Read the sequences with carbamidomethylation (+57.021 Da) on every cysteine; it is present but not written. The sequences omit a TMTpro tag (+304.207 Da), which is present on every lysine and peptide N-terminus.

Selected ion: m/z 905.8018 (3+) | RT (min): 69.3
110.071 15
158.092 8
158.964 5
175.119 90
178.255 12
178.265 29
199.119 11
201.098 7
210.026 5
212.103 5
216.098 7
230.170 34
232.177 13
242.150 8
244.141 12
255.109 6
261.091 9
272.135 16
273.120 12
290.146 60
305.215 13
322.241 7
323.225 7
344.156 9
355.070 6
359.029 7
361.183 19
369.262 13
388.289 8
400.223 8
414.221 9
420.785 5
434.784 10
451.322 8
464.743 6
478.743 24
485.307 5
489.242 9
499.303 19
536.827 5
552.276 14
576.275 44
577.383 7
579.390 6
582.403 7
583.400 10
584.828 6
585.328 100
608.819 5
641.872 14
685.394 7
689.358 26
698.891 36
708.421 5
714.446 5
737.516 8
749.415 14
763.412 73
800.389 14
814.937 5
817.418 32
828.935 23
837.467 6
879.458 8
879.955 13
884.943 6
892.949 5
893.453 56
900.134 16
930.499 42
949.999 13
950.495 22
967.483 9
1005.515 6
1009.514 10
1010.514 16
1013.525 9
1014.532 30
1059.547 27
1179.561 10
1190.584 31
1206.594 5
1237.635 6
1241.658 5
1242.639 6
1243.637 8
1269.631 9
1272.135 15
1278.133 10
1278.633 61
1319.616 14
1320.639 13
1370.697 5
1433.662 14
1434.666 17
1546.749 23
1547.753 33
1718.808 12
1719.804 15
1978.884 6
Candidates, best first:
  KMEGDLNEMEIQLSQAN[Deamidated]R	near certain
PTMs: deamidation on N17
Chemical formula: C101[13C]14H193N27[15N]4O39S2
Precursor mass error: -1.1 ppm
Cleavages seen: 16 of 17
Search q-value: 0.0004
Measured neutral mass: 2714.384 Da
Order not fixed by the main ion series: G4-D5
Identified fragments:
m/z 158.092: y1-NH3
m/z 175.119: y1
m/z 216.098: internal SQ
m/z 242.150: internal IQ
m/z 261.091: internal ME
m/z 272.135: y2-H2O
m/z 273.120: y2-NH3
m/z 290.146: y2
m/z 305.215: cleaved tag
m/z 344.156: y3-NH3
m/z 361.183: y3
m/z 369.262: b1++
m/z 434.784: b2++
m/z 489.242: y4
m/z 499.303: b3++
m/z 576.275: y5
m/z 585.328: b5++
m/z 641.872: b6++
m/z 689.358: y6
m/z 698.891: b7++
m/z 737.516: b1
m/z 763.412: b8++
m/z 800.389: y7-NH3
m/z 817.418: y7
m/z 828.935: b9++
m/z 884.943: b10-NH3++
m/z 893.453: b10++
m/z 900.134: prec-NH3+++
m/z 930.499: y8
m/z 949.999: b11++
m/z 950.495: b11++ isotope
m/z 1005.515: b12-NH3++
m/z 1059.547: y9
m/z 1190.584: y10
m/z 1319.616: y11
m/z 1433.662: y12
m/z 1434.666: y12 isotope
m/z 1546.749: y13
m/z 1547.753: y13 isotope
m/z 1718.808: y15
m/z 1719.804: y15 isotope
m/z 1978.884: y17

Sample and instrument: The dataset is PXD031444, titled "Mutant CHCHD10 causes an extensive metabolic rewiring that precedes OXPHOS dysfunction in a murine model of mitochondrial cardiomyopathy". The sample originates from Mus musculus. The protease here was trypsin. Instrument: Orbitrap Fusion Lumos, HCD.